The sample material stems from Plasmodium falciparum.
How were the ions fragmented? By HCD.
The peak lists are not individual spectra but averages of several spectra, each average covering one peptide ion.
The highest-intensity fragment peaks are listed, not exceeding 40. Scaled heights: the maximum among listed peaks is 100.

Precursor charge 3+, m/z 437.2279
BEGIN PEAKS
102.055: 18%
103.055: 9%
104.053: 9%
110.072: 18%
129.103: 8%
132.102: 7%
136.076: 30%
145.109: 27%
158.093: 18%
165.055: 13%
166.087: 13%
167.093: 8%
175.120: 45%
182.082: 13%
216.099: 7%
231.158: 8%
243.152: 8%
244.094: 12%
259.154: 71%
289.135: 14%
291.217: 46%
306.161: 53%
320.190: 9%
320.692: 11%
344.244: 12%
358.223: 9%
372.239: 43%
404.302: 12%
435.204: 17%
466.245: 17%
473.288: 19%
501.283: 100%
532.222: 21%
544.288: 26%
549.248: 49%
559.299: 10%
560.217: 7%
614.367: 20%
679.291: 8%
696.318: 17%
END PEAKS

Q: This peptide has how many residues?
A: The peptide has 9 residues.

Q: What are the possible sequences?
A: {"[iTRAQ4plex]-NLELFNEMR": "99%"}

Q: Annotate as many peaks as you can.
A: [(501.283, "b3"), (259.154, "b1"), (306.161, "y2"), (549.248, "y4"), (175.120, "y1"), (372.239, "b2"), (145.109, "cleaved tag"), (532.222, "y4-NH3"), (614.367, "b4"), (473.288, "a3"), (102.055, "imm(E)"), (158.093, "y1-NH3"), (435.204, "y3"), (696.318, "y5"), (289.135, "y2-NH3"), (244.094, "int. NE"), (344.244, "a2"), (104.053, "imm(M)"), (679.291, "y5-NH3"), (231.158, "a1"), (216.099, "int. NE-CO")]

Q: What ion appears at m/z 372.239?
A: The signal at m/z 372.239 is annotated b2: the first 2 residues (NL), charge 1+.

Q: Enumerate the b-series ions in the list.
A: b1, b2, b3 and b4.